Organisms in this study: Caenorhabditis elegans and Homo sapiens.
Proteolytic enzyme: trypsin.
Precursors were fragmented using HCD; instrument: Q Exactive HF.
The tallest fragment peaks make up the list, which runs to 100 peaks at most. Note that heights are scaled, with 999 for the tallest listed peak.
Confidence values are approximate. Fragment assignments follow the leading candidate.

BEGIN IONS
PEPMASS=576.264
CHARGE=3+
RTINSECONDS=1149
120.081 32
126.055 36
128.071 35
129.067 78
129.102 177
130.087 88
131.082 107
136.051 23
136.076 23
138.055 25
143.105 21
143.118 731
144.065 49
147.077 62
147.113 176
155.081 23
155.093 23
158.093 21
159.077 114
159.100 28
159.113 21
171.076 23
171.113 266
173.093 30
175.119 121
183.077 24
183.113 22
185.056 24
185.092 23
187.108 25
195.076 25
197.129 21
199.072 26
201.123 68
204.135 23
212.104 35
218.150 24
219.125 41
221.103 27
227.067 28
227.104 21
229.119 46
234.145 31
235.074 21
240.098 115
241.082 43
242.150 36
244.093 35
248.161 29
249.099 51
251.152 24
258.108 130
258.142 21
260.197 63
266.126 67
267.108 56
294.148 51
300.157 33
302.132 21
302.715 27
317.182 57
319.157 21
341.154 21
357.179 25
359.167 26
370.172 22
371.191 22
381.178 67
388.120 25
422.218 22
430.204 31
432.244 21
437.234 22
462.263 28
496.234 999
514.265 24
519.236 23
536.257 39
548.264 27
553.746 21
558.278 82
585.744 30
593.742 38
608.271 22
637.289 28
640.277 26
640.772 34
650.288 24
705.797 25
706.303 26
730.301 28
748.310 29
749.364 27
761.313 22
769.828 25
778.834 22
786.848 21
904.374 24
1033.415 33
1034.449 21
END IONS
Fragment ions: 147.113 -> y1 +K | 294.148 -> y2 +M[Oxidation] | 381.178 -> y3 +S | 904.374 -> y7 | 1033.415 -> y8 +E | 593.742 -> y9²⁺ +H[Oxidation] | 650.288 -> y10²⁺ +L | 778.834 -> y12²⁺ +EQ | 171.113 -> b2 +AV | 300.157 -> b3 +E | 129.102 -> y1-H2O | 130.087 -> y1-NH3 | 317.182 -> y3-CH4SO | 705.797 -> y11-NH3²⁺ | 769.828 -> y12-H2O²⁺ | 143.118 -> a2 | 357.179 -> int. VEQ | 371.191 -> int. EQL | 706.303 -> y11-NH3²⁺ M+1
Hits:
- AVEQLH[Oxidation]EEQEHSM[Oxidation]K - 70%
Precursor neutral mass: 1725.770 Da